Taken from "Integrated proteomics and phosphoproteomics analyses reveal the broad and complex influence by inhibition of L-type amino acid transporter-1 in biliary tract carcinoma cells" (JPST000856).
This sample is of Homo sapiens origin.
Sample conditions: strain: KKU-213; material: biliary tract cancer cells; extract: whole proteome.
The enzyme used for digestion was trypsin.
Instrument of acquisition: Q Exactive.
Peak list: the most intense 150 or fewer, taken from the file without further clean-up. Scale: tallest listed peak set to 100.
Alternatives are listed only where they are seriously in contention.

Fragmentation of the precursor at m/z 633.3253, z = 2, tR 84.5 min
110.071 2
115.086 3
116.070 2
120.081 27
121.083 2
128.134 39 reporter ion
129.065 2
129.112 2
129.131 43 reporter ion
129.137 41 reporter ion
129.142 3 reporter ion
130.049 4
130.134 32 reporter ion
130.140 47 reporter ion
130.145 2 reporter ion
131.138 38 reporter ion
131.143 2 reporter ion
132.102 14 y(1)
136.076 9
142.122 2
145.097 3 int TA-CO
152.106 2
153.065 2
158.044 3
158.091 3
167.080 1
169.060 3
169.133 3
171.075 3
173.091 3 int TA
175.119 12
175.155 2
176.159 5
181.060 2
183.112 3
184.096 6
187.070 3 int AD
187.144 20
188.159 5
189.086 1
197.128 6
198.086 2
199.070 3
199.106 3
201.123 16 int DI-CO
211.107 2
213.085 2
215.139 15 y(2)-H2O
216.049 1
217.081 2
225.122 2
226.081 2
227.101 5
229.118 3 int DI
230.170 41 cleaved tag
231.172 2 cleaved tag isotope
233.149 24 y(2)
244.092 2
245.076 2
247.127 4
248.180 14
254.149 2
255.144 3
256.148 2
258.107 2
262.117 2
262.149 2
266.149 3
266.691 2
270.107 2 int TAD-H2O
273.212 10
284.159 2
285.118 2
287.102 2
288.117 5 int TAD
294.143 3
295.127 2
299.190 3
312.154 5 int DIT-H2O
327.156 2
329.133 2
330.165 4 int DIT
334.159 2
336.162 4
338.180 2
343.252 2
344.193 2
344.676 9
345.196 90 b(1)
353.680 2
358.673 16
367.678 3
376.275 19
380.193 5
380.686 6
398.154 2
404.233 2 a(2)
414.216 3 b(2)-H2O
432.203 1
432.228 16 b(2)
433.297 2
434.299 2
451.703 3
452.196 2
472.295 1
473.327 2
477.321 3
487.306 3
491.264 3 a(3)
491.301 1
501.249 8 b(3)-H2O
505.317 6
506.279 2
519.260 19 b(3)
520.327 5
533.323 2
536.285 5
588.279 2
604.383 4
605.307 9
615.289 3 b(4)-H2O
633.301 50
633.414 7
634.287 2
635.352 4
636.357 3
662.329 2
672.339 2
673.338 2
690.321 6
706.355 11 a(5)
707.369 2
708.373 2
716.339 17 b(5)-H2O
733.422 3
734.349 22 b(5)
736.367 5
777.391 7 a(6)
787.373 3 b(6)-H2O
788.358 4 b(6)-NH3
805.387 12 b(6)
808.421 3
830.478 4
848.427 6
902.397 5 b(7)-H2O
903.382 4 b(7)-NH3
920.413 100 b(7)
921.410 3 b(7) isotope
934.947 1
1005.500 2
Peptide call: (+229.16)-N(+0.98)SSNTADITI [99%]
Elemental formula: C49[13C]4H89N12[15N]O22
Calculated mass: 1264.6350 Da
Error: +0.9 ppm
Explained intensity: 60%
Bonds covered: 8 of 9
Order not shown by the fragments: N4-T5